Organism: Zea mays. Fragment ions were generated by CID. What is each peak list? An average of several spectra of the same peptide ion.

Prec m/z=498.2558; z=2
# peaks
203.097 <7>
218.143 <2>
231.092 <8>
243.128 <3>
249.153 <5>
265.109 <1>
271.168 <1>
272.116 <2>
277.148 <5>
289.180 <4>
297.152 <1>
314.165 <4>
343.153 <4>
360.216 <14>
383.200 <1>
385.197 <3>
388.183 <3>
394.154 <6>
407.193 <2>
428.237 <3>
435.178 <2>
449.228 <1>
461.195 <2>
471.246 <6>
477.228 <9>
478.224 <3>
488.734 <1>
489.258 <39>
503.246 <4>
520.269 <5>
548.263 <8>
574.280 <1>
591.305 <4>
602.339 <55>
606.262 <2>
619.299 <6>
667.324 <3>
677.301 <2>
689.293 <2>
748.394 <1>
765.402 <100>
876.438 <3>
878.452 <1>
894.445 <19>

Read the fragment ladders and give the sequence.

The precursor, m/z 498.2558 with charge state 2+, has neutral mass 994.497 Da.

Reading from the C-terminal end, the y series starts at water plus a proton (19.018):
y2 218.143: +199.125 = perhaps A + K (order unknown)
y3 289.180: +71.037 = A
y4 360.216: +71.036 = A
y5 489.258: +129.042 = E
y6 602.339: +113.081 = L/I
y7 765.402: +163.063 = Y
y8 894.445: +129.043 = E
Delta mass, final y ion to intact peptide (MH+): 101.06 = T

b ladder (N-terminus first), start = proton (1.007):
b2 231.092: +230.085 = perhaps E + T (order unknown)
b3 394.154: +163.062 = Y

Reading, N- to C-terminus: TEYLEAA[gap 199.125] (unresolved stretches are given as masses). Mass does not tell L from I, so L stands for either.

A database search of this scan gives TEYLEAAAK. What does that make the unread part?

Gap 199.125 -> AK (199.132)
Total: 994.497 Da calculated, 994.497 Da from the precursor.

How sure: 0.99
Annotated peaks:
- 203.097: a2
- 218.143: y2
- 231.092: b2
- 243.128: int LE
- 249.153: int YL-CO
- 271.168: y3-H2O
- 272.116: int EAA
- 277.148: int YL
- 289.180: y3
- 314.165: int LEA
- 343.153: int EAAA
- 360.216: y4
- 383.200: y7^2
- 385.197: int LEAA
- 394.154: b3
- 471.246: y5-H2O
- 477.228: int YLEA
- 478.224: int YLEA 13C
- 489.258: y5
- 602.339: y6
- 689.293: b6-H2O
- 765.402: y7
- 876.438: y8-H2O
- 894.445: y8